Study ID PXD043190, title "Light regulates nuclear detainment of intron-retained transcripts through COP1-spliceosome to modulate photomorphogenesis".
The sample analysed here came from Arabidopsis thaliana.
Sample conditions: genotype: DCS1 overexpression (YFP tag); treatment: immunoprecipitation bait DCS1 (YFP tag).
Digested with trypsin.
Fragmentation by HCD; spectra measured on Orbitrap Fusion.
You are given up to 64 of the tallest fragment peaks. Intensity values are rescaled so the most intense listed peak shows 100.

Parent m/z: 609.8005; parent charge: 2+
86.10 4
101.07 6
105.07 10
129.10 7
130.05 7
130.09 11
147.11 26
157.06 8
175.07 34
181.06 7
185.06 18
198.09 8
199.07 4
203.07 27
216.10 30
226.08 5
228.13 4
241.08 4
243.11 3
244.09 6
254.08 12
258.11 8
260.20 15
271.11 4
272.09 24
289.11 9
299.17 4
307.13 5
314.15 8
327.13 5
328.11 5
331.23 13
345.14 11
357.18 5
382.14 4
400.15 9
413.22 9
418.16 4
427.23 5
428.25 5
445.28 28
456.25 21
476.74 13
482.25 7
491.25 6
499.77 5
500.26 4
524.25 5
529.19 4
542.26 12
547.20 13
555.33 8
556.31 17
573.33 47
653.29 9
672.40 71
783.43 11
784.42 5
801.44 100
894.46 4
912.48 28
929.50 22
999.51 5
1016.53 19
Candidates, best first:
- DSSQEVQNAIK, 99%
PTMs: none
Molecular formula: C49H83N15O21
Specificity: one end was not made by the enzyme
Labelled peaks:
86.10	L/I immonium
101.07	Q immonium
129.10	y1-H2O
130.09	y1-NH3
147.11	y1
175.07	a2
185.06	b2-H2O
198.09	SQ-H2O internal
203.07	b2
216.10	SQ internal
228.13	VQ internal
243.11	QN internal
258.11	QE internal
260.20	y2
272.09	b3-H2O
299.17	NAI internal
314.15	QNA internal
327.13	SQE-H2O internal
331.23	y3
345.14	SQE internal
357.18	QEV internal
400.15	b4-H2O
413.22	VQNA internal
418.16	b4
427.23	QNAI internal
428.25	y4-NH3
445.28	y4
456.25	y8-H2O^2
499.77	y9-H2O^2
500.26	y9-NH3^2
529.19	b5-H2O
547.20	b5
556.31	y5-NH3
573.33	y5
672.40	y6
783.43	y7-H2O
784.42	y7-NH3
801.44	y7
912.48	y8-NH3
929.50	y8
999.51	y9-NH3
1016.53	y9